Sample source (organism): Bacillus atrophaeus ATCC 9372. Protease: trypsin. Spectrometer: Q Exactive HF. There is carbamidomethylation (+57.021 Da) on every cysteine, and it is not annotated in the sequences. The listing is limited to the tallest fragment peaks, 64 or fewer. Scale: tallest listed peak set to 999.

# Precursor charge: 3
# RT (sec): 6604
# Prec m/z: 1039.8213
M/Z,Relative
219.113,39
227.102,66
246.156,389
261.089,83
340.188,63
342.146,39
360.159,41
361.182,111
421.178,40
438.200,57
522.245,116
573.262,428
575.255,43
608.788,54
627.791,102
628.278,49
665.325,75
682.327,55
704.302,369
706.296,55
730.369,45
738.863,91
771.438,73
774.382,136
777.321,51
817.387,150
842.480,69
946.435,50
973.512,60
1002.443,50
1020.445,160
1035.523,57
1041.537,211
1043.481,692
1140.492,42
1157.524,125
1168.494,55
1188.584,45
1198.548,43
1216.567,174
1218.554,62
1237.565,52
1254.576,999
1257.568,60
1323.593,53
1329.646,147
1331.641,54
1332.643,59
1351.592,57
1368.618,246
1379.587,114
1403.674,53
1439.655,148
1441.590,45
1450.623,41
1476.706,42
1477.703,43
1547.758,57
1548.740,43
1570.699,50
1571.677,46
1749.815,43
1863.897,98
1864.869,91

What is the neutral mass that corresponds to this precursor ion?
It comes to 3116.442 Da, via (m/z − 1.00728) × 3.

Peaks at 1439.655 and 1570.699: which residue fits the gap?
The observed gap, 131.044, agrees with the residue mass of methionine (M), 131.040.

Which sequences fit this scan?
EMVQSMAKDPVIFAMANPNPEIMPDDAR [0.99]

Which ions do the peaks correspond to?
y11 at 1254.576; y9 at 1043.481; y5 at 573.262; y2 at 246.156; y6 at 704.302; y12 at 1368.618; b11 at 1216.567; b9 at 1020.445; y7 at 817.387; y13 at 1439.655; b12 at 1329.646; b14++ at 774.382; y10 at 1157.524; y9++ at 522.245; y3 at 361.182; y11++ at 627.791; b13++ at 738.863; b2 at 261.089; b12++ at 665.325; int. PE at 227.102; int. PEI at 340.188; int. PNPE at 438.200; y12-NH3 at 1351.592; b14 at 1547.758; int. PNPEIM at 682.327; b6 at 706.296; b11++ at 608.788; b7 at 777.321; b9-H2O at 1002.443; y8 at 946.435; y14 at 1570.699; b11-H2O at 1198.548; y10-NH3 at 1140.492; b3 at 360.159; int. FA at 219.113; b3-H2O at 342.146